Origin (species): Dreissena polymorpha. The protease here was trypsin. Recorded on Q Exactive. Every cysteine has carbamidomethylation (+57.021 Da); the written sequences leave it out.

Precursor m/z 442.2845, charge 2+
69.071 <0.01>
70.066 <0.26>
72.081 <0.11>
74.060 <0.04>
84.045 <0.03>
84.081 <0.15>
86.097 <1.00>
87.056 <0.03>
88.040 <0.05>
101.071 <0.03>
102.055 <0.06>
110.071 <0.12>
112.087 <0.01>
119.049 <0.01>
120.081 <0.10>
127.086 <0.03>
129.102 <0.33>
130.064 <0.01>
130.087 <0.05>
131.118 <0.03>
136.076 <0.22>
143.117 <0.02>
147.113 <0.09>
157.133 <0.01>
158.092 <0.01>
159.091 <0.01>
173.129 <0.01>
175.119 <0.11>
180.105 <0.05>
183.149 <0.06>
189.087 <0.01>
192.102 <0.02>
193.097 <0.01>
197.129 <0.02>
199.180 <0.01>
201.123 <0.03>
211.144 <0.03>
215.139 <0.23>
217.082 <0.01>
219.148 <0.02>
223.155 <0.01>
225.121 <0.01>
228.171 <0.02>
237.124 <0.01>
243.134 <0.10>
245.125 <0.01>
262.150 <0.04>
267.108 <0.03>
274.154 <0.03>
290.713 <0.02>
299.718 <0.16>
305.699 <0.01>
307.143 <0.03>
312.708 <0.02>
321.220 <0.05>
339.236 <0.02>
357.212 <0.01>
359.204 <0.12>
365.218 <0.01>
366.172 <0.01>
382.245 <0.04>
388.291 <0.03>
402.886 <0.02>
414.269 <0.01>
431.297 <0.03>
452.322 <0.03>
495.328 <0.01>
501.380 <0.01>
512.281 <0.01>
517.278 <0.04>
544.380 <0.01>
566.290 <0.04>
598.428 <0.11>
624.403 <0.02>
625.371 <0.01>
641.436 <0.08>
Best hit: LEPIK[Carbamyl]LK - 0.40
Neutral mass: 882.554 Da
Fragment assignments:
70.066,Imm-P
84.045,Imm-E-H2O
84.081,Imm-K-NH3
86.097,Imm-L/I
102.055,Imm-E
129.102,y1-H2O
130.087,y1-NH3
147.113,y1
183.149,PI-CO internal
211.144,PI internal
215.139,a2
225.121,b2-H2O
243.134,b2
312.708,y5-NH3 2+
321.220,y5 2+
382.245,PIK[Carbamyl] internal
414.269,y3-NH3
431.297,y3
495.328,PIK[Carbamyl]L internal
544.380,y4
624.403,y5-NH3
641.436,y5